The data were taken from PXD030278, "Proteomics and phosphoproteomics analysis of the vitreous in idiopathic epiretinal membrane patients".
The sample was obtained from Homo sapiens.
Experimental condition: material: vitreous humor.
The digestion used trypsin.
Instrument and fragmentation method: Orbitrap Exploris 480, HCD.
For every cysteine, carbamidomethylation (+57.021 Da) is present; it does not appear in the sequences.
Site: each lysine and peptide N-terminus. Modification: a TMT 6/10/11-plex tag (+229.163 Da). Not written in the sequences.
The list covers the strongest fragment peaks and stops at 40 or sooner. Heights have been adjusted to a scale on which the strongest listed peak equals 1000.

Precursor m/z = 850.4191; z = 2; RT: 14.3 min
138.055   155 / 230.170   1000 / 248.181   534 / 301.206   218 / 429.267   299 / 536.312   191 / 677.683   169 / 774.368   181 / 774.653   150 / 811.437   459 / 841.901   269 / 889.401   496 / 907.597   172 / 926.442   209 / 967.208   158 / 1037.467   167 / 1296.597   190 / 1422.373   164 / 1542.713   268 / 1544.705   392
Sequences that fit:
1. AQCGQDFQCK (prob. 0.99)
Molecular formula: C65[13C]8H116N18[15N]2O22S2 | Calculated mass: 1698.8224 Da | Bonds covered: 5 of 9 | Protein match: Complement component C8 alpha chain (C8A, P07357) | Taxon: Homo sapiens | Neutral mass: 1698.824 Da | Peptide ends: one end was not made by the enzyme
Annotated peaks: 230.170 = tag ion | 301.206 = b1 | 429.267 = b2 | 536.312 = y2 | 774.368 = b5 | 811.437 = y4 | 841.901 = precursor-NH3++ | 889.401 = b6 | 926.442 = y5